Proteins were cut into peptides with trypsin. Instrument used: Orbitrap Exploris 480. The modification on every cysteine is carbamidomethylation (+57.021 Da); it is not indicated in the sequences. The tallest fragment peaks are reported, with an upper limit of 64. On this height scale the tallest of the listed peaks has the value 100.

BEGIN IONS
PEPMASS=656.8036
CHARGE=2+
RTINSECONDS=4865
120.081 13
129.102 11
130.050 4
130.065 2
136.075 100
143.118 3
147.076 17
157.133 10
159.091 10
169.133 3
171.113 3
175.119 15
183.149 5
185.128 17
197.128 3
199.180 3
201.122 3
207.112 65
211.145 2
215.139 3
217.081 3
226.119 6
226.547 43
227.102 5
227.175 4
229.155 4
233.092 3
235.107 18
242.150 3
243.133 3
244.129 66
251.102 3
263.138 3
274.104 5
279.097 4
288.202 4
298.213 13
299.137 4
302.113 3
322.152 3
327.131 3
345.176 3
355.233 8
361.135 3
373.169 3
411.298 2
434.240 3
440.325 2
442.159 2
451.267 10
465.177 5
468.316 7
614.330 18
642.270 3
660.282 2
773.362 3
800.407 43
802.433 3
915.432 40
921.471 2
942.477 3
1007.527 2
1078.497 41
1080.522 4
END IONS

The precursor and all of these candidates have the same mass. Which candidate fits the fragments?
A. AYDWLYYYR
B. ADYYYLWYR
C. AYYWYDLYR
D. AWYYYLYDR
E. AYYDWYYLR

Candidate E. Compare the matched b and y ions: 3 for A, 2 for B, 5 for C, 1 for D and 8 for E.

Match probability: 0.99
Annotation: imm. Y 136.075, a2 207.112, y5 800.407, y7 1078.497, y6 915.432, y4 614.330, b2 235.107, y1 175.119, y3 451.267, imm. W 159.091, int. YDW 465.177, y2 288.202, int. YY-CO 299.137, int. YD 279.097, int. YD-CO 251.102, int. YY 327.131, int. DW 302.113, y3-NH3 434.240, int. YYD 442.159